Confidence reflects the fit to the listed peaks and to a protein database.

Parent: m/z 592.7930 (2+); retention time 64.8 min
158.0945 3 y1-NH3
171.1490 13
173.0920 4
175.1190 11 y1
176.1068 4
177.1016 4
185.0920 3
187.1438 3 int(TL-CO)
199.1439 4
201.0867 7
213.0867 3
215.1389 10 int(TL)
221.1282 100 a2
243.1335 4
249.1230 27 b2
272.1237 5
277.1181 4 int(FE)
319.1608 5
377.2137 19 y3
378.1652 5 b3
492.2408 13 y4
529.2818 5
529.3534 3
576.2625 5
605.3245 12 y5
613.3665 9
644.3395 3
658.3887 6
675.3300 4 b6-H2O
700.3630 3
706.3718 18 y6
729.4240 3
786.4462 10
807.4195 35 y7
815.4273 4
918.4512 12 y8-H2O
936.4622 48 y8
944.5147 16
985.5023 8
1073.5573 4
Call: TFETTLDTTR (confidence 0.99)
Mods: none | Chemical formula: C50H81N13O20 | Monoisotopic mass: 1183.5721 Da | Error: -0.5 ppm | Explained intensity: 70% | Bond coverage: 7 of 9 | Protein match: Indole-3-glycerol phosphate synthase (trpC, Q5LRH7) | Residues: 197-206 | Protein's organism: Ruegeria pomeroyi | Measured neutral mass: 1183.571 Da | Stretches of unproven order: T1-F2

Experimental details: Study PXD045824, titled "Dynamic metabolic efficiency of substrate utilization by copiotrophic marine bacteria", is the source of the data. Species listed for the study: Alteromonas macleodii and Ruegeria pomeroyi DSS-3. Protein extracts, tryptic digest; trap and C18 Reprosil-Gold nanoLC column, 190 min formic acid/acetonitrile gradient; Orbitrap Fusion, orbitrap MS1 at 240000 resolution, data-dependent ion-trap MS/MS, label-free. The sample: strain: DSS-3; material: cells; medium: acetate. Cleavage enzyme: trypsin. Measurements were performed with Orbitrap Fusion as the instrument.